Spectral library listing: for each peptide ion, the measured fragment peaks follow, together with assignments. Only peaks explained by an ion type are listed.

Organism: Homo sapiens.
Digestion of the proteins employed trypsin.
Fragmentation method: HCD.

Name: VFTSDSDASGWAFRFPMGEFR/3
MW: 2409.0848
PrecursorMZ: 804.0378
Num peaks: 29
102.055 68 Imm-E
120.081 916 Imm-F
175.119 80 y1
189.086 71 TS internal
219.149 833 a2
221.129 78 FT-CO internal
247.144 484 b2
249.124 75 FT internal
322.187 214 y2
348.192 98 b3
736.342 67 y6
750.862 86 y12^2+
751.359 125 y12^2+ isotope
794.380 160 y13^2+
798.365 185 prec-NH3^3+
829.897 275 y14^2+
830.401 351 y14^2+ isotope
887.411 132 y15^2+
930.929 363 y16^2+
988.441 292 y17^2+
1031.960 527 y18^2+
1032.459 741 y18^2+ isotope
1039.516 93 y8
1073.484 61 y19-H2O^2+
1073.986 106 y19-H2O^2+ isotope
1082.483 999 y19^2+
1147.509 64 y20-NH3^2+
1156.019 102 y20^2+
1156.523 178 y20^2+ isotope
Confidence: confident, 99%

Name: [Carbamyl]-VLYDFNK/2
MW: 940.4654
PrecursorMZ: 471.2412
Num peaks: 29
115.087 999 a1
120.081 318 Imm-F
129.103 321 y1-H2O
130.087 56 y1-NH3
136.076 407 Imm-Y
143.082 752 b1
147.113 142 y1
228.171 15 a2
235.108 79 DF-CO internal
243.146 20 y2-H2O
244.129 88 y2-NH3
249.160 110 LY-CO internal
251.102 20 YD-CO internal
256.167 119 b2
261.156 340 y2
262.119 65 FN internal
263.102 36 DF internal
277.156 34 LY internal
279.098 148 YD internal
377.148 29 DFN internal
391.196 16 y3-NH3
392.183 132 LYD internal
408.224 275 y3
426.165 20 YDF internal
506.223 23 y4-NH3
523.252 299 y4
668.307 17 y5-H2O
686.316 728 y5
799.397 355 y6
Confidence: confident, 99%

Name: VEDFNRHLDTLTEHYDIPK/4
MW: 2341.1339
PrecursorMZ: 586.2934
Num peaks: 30
101.108 94 Imm-K
102.056 226 Imm-E
110.072 465 Imm-H
120.081 345 Imm-F
129.102 999 y1-H2O
130.087 207 y1-NH3
136.076 220 Imm-Y
147.113 481 y1
201.124 599 a2
226.155 170 y2-H2O
229.119 287 b2
244.166 771 y2
301.152 180 y7^3+
357.250 146 y3
386.705 86 y6^2+
416.156 129 HYD internal
449.712 139 b7^2+
563.767 88 b9^2+
569.942 130 b14^3+
614.293 85 b10^2+
635.340 111 y5
662.638 313 b16^3+
662.972 571 b16^3+ isotope
705.350 234 y17^3+
748.360 252 y18^3+
772.400 105 y6
898.416 100 b7
901.448 90 y7
935.932 103 b15^2+
1002.483 110 y8
Confidence: confident, 99%